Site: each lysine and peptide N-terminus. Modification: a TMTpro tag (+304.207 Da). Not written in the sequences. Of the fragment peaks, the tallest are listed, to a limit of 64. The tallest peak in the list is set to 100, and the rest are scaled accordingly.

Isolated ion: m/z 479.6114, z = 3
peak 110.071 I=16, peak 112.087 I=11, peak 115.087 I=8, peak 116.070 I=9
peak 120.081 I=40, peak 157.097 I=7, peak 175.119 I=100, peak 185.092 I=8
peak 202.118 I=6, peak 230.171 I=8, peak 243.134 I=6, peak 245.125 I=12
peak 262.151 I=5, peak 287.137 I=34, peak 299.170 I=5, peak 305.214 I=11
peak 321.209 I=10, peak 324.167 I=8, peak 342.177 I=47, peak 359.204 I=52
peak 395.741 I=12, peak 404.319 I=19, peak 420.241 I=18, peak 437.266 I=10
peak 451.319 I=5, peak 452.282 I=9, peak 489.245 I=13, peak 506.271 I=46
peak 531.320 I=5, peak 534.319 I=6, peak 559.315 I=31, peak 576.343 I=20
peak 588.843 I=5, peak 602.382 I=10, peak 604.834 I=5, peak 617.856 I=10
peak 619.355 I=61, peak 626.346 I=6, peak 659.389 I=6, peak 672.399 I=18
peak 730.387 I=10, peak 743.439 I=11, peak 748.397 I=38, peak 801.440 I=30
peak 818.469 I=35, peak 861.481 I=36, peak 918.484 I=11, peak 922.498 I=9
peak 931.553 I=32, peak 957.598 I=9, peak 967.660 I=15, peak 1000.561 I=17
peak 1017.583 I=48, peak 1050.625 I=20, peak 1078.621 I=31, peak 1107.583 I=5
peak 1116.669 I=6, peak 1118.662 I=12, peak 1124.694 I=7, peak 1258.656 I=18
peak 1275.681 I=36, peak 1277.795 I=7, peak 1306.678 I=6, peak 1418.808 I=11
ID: DRIEIFPSR (confident)
Formula: C58[13C]7H106N16[15N]2O18 | Precursor error: +1.1 ppm | Cleavages seen: 8 of 8 | Measured neutral mass: 1435.812 Da | Stretches of unproven order: none
Peak labels:
y1: 175.119
y2: 262.151
y3: 359.204
y4: 506.271
y5: 619.355
y6: 748.397
y7: 861.481
y8: 1017.583
b1: 420.241
b2: 576.343
b4: 818.469
b5: 931.553
b6: 1078.621
y2-NH3: 245.125
y3-NH3: 342.177
y4-NH3: 489.245
y6-H2O: 730.387
y8-NH3: 1000.561
b2-NH3: 559.315
b3-NH3: 672.399
b4-NH3: 801.440
a6: 1050.625
int. PS-CO: 157.097
int. PS: 185.092
int. IE: 243.134
immonium R-NH3: 112.087
immonium F: 120.081
cleaved tag: 305.214

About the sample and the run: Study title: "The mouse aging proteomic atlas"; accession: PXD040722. Sample species: Mus musculus. The sample: strain: C57BL/6J; genotype: wild type; mixed in run: ages 6, 15, 24 and 30 months. Cleavage enzyme: trypsin. Spectra were acquired on Orbitrap Fusion Lumos.